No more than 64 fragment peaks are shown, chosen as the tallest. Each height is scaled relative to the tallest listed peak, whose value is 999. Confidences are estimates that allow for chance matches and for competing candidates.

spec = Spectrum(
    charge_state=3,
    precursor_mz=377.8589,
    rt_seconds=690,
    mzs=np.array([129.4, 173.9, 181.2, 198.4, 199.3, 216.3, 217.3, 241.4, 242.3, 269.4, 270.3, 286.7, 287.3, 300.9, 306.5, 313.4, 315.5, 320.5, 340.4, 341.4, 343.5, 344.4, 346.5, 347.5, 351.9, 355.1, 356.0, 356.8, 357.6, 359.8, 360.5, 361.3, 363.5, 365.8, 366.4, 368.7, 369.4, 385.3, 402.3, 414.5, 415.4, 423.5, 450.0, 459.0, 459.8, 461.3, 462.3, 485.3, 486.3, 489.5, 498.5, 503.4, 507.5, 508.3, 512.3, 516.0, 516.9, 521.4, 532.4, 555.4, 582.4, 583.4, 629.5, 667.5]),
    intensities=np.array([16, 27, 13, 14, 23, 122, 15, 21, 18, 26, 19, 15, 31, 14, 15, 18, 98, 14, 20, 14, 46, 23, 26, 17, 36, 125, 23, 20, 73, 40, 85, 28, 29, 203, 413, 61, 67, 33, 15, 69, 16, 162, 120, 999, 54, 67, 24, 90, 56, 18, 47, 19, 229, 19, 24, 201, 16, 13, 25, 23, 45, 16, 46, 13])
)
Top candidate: TNADTPADAKK [almost certain]
Modified residues: none
Mass error: -1.7 ppm
Share of listed intensity explained: 48%
Cleavages seen: 7 of 10
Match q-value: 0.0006
Fragment assignments: 216.3 -> b2, 287.3 -> b3, 315.5 -> y6++, 365.8 -> y7++, 423.5 -> y8++, 450.0 -> y9-H2O++, 459.0 -> y9++, 461.3 -> y4, 462.3 -> y4 isotope, 516.0 -> y10++, 532.4 -> y5, 629.5 -> y6

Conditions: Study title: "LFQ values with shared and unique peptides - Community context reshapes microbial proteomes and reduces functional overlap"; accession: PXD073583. Experimental condition: medium: YCFA medium. Proteolysis: trypsin. Fragmentation by CID. Low-resolution MS/MS; allow 0.5 m/z on fragment masses.